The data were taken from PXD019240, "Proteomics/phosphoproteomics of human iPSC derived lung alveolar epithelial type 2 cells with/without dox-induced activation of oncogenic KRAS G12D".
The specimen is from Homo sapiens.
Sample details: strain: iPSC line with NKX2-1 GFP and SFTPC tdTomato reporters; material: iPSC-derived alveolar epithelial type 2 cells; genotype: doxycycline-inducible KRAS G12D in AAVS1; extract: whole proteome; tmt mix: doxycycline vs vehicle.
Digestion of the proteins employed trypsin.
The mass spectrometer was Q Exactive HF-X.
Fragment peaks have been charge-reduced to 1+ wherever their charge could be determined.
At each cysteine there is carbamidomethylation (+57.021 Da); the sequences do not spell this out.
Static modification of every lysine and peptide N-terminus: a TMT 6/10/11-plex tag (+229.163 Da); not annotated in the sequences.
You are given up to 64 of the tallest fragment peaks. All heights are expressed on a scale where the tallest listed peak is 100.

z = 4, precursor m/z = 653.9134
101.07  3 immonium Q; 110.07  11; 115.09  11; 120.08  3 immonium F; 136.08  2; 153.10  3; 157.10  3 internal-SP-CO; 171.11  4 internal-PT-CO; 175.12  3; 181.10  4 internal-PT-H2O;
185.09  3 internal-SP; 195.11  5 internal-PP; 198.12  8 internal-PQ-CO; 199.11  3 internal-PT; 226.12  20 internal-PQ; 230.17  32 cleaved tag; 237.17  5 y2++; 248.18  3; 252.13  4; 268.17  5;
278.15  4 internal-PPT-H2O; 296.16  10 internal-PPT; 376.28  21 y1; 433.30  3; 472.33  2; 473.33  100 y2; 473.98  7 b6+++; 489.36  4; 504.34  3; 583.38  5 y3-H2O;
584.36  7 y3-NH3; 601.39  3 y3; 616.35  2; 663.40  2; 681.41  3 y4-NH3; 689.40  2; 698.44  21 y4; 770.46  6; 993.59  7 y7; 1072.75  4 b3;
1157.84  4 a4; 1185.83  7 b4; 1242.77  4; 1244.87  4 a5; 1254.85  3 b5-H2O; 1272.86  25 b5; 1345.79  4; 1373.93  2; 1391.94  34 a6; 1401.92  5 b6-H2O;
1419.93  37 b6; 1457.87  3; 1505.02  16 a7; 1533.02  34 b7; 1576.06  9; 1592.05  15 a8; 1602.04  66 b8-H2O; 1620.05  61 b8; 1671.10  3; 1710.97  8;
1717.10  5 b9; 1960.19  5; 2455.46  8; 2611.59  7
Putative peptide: KKQLSFISPPTPQPK
Confidence: very strong
Not ruled out: none
Modified residues: only the fixed ones
Molecular formula: C111[13C]16H210N24[15N]4O29
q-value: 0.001
From protein: U4/U6 small nuclear ribonucleoprotein Prp3 (PRPF3, O43395)
Species: Homo sapiens